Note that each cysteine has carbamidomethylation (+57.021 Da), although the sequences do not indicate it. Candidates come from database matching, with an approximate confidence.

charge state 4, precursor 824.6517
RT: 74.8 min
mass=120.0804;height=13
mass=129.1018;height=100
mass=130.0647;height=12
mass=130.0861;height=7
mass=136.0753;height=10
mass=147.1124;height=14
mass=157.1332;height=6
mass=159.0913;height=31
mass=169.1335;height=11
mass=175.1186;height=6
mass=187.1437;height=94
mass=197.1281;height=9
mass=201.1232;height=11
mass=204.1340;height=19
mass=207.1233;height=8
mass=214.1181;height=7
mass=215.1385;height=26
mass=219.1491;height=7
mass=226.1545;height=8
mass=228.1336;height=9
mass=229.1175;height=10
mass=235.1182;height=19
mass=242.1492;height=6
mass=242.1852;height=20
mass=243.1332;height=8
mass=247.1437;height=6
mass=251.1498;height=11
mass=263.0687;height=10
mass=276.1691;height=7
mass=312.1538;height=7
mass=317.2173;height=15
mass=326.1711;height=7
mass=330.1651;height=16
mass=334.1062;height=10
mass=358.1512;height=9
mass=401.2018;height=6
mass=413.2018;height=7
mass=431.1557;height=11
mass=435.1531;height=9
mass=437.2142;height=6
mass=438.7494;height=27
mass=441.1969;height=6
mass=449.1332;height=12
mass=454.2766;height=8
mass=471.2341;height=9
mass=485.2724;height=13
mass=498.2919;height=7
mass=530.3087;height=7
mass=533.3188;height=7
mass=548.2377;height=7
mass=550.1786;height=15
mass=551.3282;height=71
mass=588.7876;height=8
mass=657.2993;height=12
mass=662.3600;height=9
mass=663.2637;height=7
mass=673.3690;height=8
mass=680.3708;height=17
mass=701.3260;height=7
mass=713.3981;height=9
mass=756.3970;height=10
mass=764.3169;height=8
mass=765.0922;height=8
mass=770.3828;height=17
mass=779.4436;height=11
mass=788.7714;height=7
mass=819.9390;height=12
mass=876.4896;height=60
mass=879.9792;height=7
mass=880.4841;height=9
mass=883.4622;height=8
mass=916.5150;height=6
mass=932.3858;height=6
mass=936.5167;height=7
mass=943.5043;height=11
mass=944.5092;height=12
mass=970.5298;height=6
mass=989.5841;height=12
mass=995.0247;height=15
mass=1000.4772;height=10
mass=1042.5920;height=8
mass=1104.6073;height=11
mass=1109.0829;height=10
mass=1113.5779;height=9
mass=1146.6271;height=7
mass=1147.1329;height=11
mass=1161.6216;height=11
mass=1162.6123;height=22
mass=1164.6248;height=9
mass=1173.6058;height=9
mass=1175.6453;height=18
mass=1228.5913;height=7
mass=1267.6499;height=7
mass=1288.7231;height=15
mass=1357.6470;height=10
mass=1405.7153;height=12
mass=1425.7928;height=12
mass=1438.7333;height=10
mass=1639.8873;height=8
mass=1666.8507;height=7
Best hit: TIDAM[Oxidation]DTWEDLTELGYHLADLPVEPHLGK (99%)
Modified residues: oxidation on M5
Calculated monoisotopic mass: 3294.5755 Da
Matched intensity: 67%
Source protein: 3'-5' RNA helicase YTHDC2 (YTHDC2, Q9H6S0)
Organism: Homo sapiens
Order taken from the database: T1-I2, D10-L11, L14-Y16
Assigned peaks:
  129.1018 y1-H2O
  130.0861 y1-NH3
  136.0753 immonium Y
  147.1124 y1
  159.0913 immonium W
  187.1437 a2
  197.1281 b2-H2O
  201.1232 internal-ID-CO
  204.1340 y2
  207.1233 internal-PH-CO
  215.1385 b2
  229.1175 internal-ID
  235.1182 internal-PH
  243.1332 internal-EL
  251.1498 internal-HL
  263.0687 internal-M[Oxidation]D
  276.1691 y5++
  312.1538 b3-H2O
  317.2173 y3
  326.1711 internal-DLP
  330.1651 b3
  334.1062 internal-DAM[Oxidation]
  358.1512 internal-GYH
  401.2018 b4
  431.1557 internal-WED
  435.1531 internal-AM[Oxidation]DT
  437.2142 internal-HLAD
  438.7494 y8++
  449.1332 internal-DAM[Oxidation]D
  454.2766 y4
  471.2341 internal-LGYH
  548.2377 b5
  551.3282 y5
  662.3600 y6-H2O
  663.2637 b6
  673.3690 internal-PVEPHL
  680.3708 y6
  713.3981 y13++
  764.3169 b7
  779.4436 y7
  876.4896 y8
  879.9792 y16++
  880.4841 y16++ iso1
  932.3858 b8-H2O
  944.5092 y17++
  989.5841 y9
  995.0247 y18++
  1104.6073 y10
  1109.0829 y20++
  1173.6058 y21++
  1175.6453 y11
  1288.7231 y12
  1425.7928 y13

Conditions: Taxon: Homo sapiens. The sample: clinical group: histologically normal; time: fetal; material: heart; extract: basic reversed-phase peptide fractionation; method: basic reversed-phase fractionation, LTQ Orbitrap Elite; fraction: 10. Cleaved with trypsin. Precursors were fragmented using HCD.